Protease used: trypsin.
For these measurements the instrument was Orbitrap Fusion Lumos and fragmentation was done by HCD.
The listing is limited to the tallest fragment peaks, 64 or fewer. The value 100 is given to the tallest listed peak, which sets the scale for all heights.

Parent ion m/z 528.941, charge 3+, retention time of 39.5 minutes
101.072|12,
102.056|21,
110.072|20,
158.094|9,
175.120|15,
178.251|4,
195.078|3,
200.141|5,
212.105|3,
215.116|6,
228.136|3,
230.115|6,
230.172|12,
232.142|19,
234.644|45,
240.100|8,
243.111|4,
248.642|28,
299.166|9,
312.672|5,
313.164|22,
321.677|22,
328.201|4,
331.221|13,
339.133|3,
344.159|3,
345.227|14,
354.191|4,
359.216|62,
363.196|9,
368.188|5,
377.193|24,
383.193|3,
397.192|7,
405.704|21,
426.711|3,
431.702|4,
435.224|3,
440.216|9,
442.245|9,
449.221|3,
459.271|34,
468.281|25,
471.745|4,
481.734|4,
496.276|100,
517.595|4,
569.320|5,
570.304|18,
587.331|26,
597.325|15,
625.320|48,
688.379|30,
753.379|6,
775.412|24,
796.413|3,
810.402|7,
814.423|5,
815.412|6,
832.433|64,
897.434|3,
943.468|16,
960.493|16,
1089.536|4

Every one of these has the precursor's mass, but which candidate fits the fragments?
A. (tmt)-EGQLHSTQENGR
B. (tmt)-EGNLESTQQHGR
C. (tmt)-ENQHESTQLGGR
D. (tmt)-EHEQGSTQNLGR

The answer is D, (tmt)-EHEQGSTQNLGR. Totals of matched b and y ions: 3 for A, 6 for B, 3 for C and 21 for D.

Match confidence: confident
Fragment assignments: 101.07 [imm Q], 102.06 [imm E], 110.07 [imm H], 158.09 [y1-NH3], 175.12 [y1], 200.14 [internal NL-CO], 212.11 [internal TQ-H2O], 215.12 [y2-NH3], 228.14 [internal NL], 230.12 [internal TQ], 230.17 [whole tag], 232.14 [y2], 243.11 [internal QN], 248.64 [b2^2], 313.16 [b3^2], 328.20 [y3-NH3], 331.22 [a1], 344.16 [internal TQN], 345.23 [y3], 359.22 [b1], 368.19 [b4-H2O^2], 377.19 [b4^2], 397.19 [b5-NH3^2], 405.70 [b5^2], 440.22 [b6-H2O^2], 442.25 [y4-NH3], 449.22 [b6^2], 459.27 [y4], 468.28 [a2], 471.75 [y9-H2O^2], 496.28 [b2], 570.30 [y5-NH3], 587.33 [y5], 597.33 [a3], 625.32 [b3], 688.38 [y6], 753.38 [b4], 775.41 [y7], 810.40 [b5], 814.42 [y8-H2O], 815.41 [y8-NH3], 832.43 [y8], 897.43 [b6], 943.47 [y9-NH3], 960.49 [y9], 1089.54 [y10]